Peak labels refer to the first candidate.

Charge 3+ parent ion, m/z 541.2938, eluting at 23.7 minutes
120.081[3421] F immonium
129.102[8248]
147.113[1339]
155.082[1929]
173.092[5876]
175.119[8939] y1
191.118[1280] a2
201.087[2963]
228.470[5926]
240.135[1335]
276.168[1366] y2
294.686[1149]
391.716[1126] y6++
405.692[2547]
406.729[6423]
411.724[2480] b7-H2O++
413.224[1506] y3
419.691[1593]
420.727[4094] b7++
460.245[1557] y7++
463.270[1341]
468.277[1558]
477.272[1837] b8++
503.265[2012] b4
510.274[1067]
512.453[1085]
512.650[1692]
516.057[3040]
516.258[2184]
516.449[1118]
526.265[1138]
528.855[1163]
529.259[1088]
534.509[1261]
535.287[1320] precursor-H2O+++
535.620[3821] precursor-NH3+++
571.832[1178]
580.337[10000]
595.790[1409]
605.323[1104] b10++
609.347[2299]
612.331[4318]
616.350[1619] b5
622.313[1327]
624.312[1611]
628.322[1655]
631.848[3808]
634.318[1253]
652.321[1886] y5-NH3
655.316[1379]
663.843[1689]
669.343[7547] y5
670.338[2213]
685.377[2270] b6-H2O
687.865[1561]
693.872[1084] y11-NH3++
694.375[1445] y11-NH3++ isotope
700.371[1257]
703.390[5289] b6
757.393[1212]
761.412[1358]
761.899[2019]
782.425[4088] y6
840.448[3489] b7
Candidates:
1. AFRQLSHLQQHTR | 0.99
Modified residues: none
Theoretical neutral mass: 1620.8597 Da
Intensity explained: 40%
Cleavages seen: 8 of 12
From protein: Zinc finger protein 384 (ZNF384, Q8TF68)
Location: 353-365
Taxon: Homo sapiens
Order not shown by the fragments: A1-Q4

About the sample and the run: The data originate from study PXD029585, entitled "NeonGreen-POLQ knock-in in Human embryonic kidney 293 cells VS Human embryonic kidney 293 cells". The specimen is from Homo sapiens. Experimental condition: strain: HEK-293T; material: nuclear extract; extract: mNeonGreen-Trap immunoprecipitation. Proteolysis was carried out with trypsin. The spectra come from Orbitrap Exploris 480, and fragmentation was by HCD.